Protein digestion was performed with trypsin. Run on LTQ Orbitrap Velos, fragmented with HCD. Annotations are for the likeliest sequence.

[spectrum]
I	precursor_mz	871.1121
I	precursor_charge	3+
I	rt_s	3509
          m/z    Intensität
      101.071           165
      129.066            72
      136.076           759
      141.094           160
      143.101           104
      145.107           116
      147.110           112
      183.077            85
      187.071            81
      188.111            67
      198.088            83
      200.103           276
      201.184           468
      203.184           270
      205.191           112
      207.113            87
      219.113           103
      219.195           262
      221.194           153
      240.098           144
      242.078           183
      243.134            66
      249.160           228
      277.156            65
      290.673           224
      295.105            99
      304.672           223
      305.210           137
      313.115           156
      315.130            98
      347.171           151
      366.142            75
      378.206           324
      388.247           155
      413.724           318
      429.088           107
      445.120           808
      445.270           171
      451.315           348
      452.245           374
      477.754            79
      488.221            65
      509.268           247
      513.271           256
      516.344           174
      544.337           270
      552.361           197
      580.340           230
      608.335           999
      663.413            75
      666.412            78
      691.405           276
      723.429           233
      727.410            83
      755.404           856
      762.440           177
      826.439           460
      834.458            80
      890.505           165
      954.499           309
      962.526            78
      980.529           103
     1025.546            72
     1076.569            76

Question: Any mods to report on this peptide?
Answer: Modified: yes (an iTRAQ 8-plex tag on the N-terminus, oxidation on M1 and an iTRAQ 8-plex tag on K19).

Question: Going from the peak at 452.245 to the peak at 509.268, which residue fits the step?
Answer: It works out to 57.023, which fits glycine (G) (residue mass 57.021).

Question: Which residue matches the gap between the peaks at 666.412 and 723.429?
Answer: The match is glycine (G): gap 57.017, residue mass 57.021.

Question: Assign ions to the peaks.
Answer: 451.315 -> y1 | 552.361 -> y2 | 666.412 -> y3 | 723.429 -> y4 | 980.529 -> y6 | 452.245 -> b1 | 509.268 -> b2 | 608.335 -> b3 | 755.404 -> b4 | 826.439 -> b5 | 954.499 -> b6 | 1025.546 -> b7 | 834.458 -> y5-NH3 | 962.526 -> y6-H2O | 445.270 -> b2-CH4SO | 544.337 -> b3-CH4SO | 691.405 -> b4-CH4SO | 762.440 -> b5-CH4SO | 890.505 -> b6-CH4SO | 1076.569 -> b8-CH4SO | 580.340 -> a3 | 727.410 -> a4 | 187.071 -> int. AD | 200.103 -> int. AQ | 219.113 -> int. FA | 243.134 -> int. IE | 249.160 -> int. YI-CO | 277.156 -> int. YI | 315.130 -> int. QAD | 347.171 -> int. FAQ | 101.071 -> imm(Q) | 136.076 -> imm(Y) | 305.210 -> intact tag

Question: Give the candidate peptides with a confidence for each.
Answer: [iTRAQ8plex]-M[Oxidation]GVFAQADGSAYIEQGNTK[iTRAQ8plex] - 99%

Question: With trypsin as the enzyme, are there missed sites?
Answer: No missed cleavages.

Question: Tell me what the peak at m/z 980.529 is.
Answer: m/z 980.529 is assigned as y6, that is, the last 6 residues (EQGNTK), charge 1+.